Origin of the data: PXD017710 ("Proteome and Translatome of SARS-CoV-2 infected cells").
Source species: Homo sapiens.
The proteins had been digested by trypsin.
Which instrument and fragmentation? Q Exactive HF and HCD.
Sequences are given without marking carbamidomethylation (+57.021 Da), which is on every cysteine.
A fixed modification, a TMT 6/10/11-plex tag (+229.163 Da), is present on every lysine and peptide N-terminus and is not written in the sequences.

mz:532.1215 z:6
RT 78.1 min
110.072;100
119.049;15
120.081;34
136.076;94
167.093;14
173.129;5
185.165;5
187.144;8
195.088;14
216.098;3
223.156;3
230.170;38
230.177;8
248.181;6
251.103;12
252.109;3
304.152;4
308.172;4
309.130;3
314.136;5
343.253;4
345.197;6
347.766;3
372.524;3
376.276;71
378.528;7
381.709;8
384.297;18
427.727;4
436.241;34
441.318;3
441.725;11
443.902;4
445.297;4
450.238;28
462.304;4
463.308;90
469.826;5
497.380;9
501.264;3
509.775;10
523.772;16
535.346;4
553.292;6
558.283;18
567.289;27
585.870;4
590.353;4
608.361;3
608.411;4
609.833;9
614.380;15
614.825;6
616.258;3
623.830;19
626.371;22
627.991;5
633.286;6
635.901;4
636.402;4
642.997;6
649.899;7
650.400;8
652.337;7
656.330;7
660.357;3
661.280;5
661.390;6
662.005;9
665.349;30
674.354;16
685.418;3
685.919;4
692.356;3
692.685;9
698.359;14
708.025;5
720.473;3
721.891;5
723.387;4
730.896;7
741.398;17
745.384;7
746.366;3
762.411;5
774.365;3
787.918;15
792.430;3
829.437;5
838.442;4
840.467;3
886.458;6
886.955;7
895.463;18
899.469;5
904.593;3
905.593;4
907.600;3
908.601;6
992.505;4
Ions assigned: y_1 +K at 376.276 | y_2 +S at 463.308 | y_3 +Y at 626.371 | y_4 +D at 741.398 | y_5 +V at 840.467 | b_1 +D at 345.197 | b_4 +RFN at 762.411 | b_4 2+ at 381.709 | b_5 +H at 899.469 | b_5 2+ at 450.238 | b_6 2+ +F at 523.772 | b_7 2+ +S at 567.289 | b_7 3+ at 378.528 | b_8 2+ +L at 623.830 | b_9 2+ +T at 674.354 | b_10 2+ +L at 730.896 | b_11 2+ +N at 787.918 | b_12 2+ +T at 838.442 | b_13 2+ +N at 895.463 | b_14 3+ +H at 642.997 | b_15 2+ +G at 992.505 | b_15 3+ at 662.005 | b_17 3+ +HI at 745.384 | y_2-H2O at 445.297 | y_3-H2O at 608.361 | y_4-H2O at 723.387 | b_5-NH3 2+ at 441.725 | b_7-H2O 2+ at 558.283 | b_8-H2O 2+ at 614.825 | b_9-H2O 2+ at 665.349 | b_10-H2O 2+ at 721.891 | b_12-H2O 2+ at 829.437 | b_13-H2O 2+ at 886.458 | b_13-NH3 2+ at 886.955 | int HG-CO at 167.093 | int HG at 195.088 | int NT at 216.098 | int YS at 251.103 | int NH at 252.109 | int GHI at 308.172 | int NHG at 309.130 | H immonium at 110.072 | F immonium at 120.081 | Y immonium at 136.076 | whole tag at 230.170
Likeliest peptide: DRFNHFSLTLNTNHGHILVDYSK at M+1 [0.99]
Modified residues: only the fixed ones | Elemental formula: C138[13C]8H222N38[15N]2O40 | Share of listed intensity explained: 71% | Bonds covered: 19 of 22 | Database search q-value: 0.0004 | Protein match: Glucose-6-phosphate isomerase (GPI, P06744) | Protein positions: 35-57 | Protein's organism: Homo sapiens | Order taken from the database: R2-N4, H16-I17